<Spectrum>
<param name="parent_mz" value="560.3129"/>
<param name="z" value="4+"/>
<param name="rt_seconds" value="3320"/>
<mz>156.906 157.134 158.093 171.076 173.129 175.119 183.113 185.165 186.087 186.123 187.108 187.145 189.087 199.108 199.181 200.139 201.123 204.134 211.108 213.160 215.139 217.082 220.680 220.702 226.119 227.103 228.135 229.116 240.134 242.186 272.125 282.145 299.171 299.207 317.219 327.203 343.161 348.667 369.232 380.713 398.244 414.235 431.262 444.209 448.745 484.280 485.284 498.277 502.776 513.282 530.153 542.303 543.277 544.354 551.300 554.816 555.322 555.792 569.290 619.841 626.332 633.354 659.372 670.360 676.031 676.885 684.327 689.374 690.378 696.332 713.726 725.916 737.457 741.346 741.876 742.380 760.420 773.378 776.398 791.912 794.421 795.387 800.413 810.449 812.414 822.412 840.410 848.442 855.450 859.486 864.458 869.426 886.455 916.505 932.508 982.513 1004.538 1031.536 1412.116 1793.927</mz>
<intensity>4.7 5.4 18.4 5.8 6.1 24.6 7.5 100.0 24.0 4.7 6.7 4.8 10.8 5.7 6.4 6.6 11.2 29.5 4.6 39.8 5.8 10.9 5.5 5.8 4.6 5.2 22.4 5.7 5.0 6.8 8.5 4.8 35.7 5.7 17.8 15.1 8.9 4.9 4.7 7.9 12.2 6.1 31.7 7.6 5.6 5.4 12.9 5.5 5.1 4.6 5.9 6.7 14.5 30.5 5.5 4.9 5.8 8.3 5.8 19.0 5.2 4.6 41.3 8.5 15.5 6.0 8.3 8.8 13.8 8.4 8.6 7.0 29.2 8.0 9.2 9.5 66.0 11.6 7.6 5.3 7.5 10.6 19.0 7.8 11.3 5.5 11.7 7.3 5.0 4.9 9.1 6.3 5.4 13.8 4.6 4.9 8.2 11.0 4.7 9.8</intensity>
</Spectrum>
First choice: VLNALKPEKDVDGVTDINLGK
Probability: 99%
PTMs: none | Molecular formula: C98H168N26O33 | Calculated monoisotopic mass: 2237.2267 Da | Mass error: -1.9 ppm | Share of listed intensity explained: 61% | Cleavages seen: 15 of 20 | Neutral mass: 2237.222 Da
Annotated peaks:
m/z 158.093: NA-28 internal
m/z 173.129: VT-28 internal
m/z 183.113: VT-18 internal
m/z 185.165: a2
m/z 186.087: NA internal
m/z 186.123: y2-18
m/z 187.108: y2-17
m/z 189.087: TD-28 internal
m/z 199.108: PE-28 internal
m/z 200.139: LN-28 internal
m/z 201.123: VT internal
m/z 204.134: y2
m/z 213.160: b2
m/z 217.082: TD internal
m/z 227.103: PE internal
m/z 228.135: LN internal
m/z 229.116: DI internal
m/z 242.186: LK internal
m/z 272.125: VDG internal
m/z 299.171: LNA internal
m/z 299.207: a3
m/z 317.219: y3
m/z 327.203: b3
m/z 343.161: DIN internal
m/z 380.713: y7^2+
m/z 398.244: b4
m/z 414.235: y4-17
m/z 431.262: y4
m/z 444.209: TDIN internal
m/z 554.816: b10^2+
m/z 555.322: b10^2+ isotope
m/z 569.290: PEKDV internal
m/z 659.372: y6
m/z 676.031: y19^3+
m/z 690.378: b13^2+
m/z 713.726: y20^3+
m/z 760.420: y7
m/z 800.413: y15^2+
m/z 855.450: y16-18^2+
m/z 859.486: y8
m/z 864.458: y16^2+
m/z 916.505: y9
m/z 1004.538: y19-18^2+
m/z 1031.536: y10

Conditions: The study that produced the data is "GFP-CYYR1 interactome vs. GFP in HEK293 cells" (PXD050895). Sample: Homo sapiens. Conditions of this sample: strain: HEK293; material: cell lysate; extract: GFP-Trap affinity pull-down. Protease: trypsin. Instrument: Q Exactive HF-X, HCD.